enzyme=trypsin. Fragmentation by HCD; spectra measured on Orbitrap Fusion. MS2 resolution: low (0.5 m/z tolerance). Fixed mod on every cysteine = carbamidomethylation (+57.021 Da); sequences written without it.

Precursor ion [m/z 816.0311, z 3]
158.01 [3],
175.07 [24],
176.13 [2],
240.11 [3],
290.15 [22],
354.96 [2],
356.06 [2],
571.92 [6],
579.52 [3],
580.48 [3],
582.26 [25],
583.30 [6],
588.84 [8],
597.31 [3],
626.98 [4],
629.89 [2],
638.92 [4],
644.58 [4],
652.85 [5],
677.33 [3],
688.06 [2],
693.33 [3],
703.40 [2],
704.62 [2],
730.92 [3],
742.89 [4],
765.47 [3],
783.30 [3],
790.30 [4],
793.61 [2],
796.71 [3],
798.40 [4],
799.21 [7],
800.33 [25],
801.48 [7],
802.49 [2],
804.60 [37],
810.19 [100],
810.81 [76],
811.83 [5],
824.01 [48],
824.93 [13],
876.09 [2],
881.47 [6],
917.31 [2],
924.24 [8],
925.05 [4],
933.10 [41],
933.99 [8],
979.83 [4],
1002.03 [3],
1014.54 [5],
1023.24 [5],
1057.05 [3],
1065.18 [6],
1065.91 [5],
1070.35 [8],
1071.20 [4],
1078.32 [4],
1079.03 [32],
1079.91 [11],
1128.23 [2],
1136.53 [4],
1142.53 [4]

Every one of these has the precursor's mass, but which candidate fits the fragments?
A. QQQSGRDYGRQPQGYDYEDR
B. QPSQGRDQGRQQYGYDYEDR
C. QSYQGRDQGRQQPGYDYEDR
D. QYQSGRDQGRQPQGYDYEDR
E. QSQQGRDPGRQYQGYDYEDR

Pick A, QQQSGRDYGRQPQGYDYEDR. Compare the matched b and y ions: 17 for A, 10 for B, 14 for C, 15 for D and 13 for E.

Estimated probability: 99%
Peak annotations:
810.19 precursor-H2O³⁺
824.01 y13²⁺
933.10 b16²⁺
1079.03 b18²⁺
582.26 y4
800.33 b7
175.07 y1
290.15 y2
588.84 b10²⁺
801.48 b7 isotope
583.30 y4 isotope
881.47 y14²⁺
1014.54 b17²⁺
1136.53 b19²⁺
1142.53 y9
765.47 b13²⁺
783.30 b7-NH3
240.11 b2-NH3
917.31 y7